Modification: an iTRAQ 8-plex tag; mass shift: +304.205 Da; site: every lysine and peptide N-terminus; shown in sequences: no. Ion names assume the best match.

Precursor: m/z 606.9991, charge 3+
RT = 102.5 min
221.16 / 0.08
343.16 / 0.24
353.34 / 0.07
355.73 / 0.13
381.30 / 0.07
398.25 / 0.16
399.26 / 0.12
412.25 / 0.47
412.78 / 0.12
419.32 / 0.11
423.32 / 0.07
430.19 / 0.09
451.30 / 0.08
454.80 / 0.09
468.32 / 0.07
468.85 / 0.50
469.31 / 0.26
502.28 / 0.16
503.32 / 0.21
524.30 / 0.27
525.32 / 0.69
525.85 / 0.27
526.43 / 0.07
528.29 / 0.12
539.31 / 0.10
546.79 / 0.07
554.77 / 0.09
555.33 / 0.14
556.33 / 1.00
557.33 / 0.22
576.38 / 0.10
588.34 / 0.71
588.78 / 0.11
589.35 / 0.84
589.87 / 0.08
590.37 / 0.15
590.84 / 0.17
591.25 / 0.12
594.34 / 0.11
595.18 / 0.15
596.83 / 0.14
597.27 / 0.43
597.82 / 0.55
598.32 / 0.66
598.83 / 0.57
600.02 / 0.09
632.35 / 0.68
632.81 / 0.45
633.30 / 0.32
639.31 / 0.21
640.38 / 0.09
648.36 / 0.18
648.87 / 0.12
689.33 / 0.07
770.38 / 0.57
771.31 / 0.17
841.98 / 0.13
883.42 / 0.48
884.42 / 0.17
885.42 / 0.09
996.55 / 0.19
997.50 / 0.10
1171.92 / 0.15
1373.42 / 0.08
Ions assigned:
b(4)^2: 355.73
b(5)^2: 412.25
b(1): 419.32
y(3): 423.32
b(6)^2: 468.85
y(4): 524.30
b(7)^2: 525.32
a(2): 528.29
b(2)-NH3: 539.31
y(9)^2: 555.33
b(2): 556.33
b(2) 13C: 557.33
b(8)^2: 590.84
y(11)^2: 632.35
y(5): 639.31
y(5) 13C: 640.38
b(9)^2: 648.36
y(6): 770.38
y(6) 13C: 771.31
y(7): 883.42
y(7) 13C: 884.42
y(8): 996.55
y(8) 13C: 997.50
Top hit: NHPGLLLMDTTFR [0.99]
PTMs: only the fixed ones | Formula: C74[13C]7H131N22[15N]O22S | Theoretical neutral mass: 1817.9765 Da | Precursor mass error: -0.6 ppm | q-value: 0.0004 | Source protein: Pyruvate carboxylase, mitochondrial (PC, P11498) | Species: Homo sapiens | Residues whose order the peaks leave open: P3-G4, T11-R13

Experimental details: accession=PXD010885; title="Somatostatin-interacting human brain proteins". Organism of origin: Homo sapiens. Conditions of this sample: material: brain frontal lobe extract; clinical group: non-dementia postmortem; extract: streptavidin affinity capture eluate with biotinylated somatostatin peptide baits; mixed baits: SST28, SST14, SST14Δ7–10 control. Protease for the digest: trypsin. Spectra were recorded on Orbitrap Fusion ETD using CID fragmentation. The fragment scans are low resolution (about ±0.5 m/z).